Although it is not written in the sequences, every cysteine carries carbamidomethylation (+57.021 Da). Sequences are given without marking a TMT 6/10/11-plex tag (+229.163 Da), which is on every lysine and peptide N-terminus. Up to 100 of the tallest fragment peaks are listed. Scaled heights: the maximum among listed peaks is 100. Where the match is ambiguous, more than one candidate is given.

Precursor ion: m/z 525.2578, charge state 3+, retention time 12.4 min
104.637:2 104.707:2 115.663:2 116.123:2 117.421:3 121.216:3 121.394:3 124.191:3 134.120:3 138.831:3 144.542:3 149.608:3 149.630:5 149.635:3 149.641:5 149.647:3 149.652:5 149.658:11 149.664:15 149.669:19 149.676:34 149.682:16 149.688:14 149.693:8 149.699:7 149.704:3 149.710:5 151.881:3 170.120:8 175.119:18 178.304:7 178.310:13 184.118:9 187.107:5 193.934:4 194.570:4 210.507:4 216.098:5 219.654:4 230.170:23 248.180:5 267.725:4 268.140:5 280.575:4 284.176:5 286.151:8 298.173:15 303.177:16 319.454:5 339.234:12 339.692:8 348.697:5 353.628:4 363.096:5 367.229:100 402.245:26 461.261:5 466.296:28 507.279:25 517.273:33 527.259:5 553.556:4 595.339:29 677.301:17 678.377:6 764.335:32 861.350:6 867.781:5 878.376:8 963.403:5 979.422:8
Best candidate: HVETNSCDVQR
Match confidence: near certain, 99%
Other possibilities: none close
Mods: only the fixed ones
Chemical formula: C60[13C]4H105N20[15N]O23S
Calculated mass: 1572.7517 Da
Share of listed intensity explained: 57%
Cleavages seen: 10 of 10
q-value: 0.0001
Protein's organism: Mus musculus
Residues whose order the peaks leave open: none
Explained peaks: {"367.229": "b_1", "517.273": "y_4", "764.335": "y_6", "595.339": "b_3", "466.296": "b_2", "402.245": "y_3", "230.170": "intact tag", "175.119": "y_1", "677.301": "y_5", "303.177": "y_2", "298.173": "b_3(2+)", "339.234": "a_1", "184.118": "b_1(2+)", "286.151": "y_2-NH3", "878.376": "y_7", "339.692": "b_4-H2O(2+)", "979.422": "y_8", "861.350": "y_7-NH3", "678.377": "b_4-H2O", "348.697": "b_4(2+)", "363.096": "internal-SCD", "216.098": "internal-TN"}

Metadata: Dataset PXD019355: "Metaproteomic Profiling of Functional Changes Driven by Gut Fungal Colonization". Sample origin: Mus musculus. Sample conditions: material: jejunal tissue. The sample was digested using trypsin. For these measurements the instrument was Orbitrap Fusion Lumos and fragmentation was done by HCD.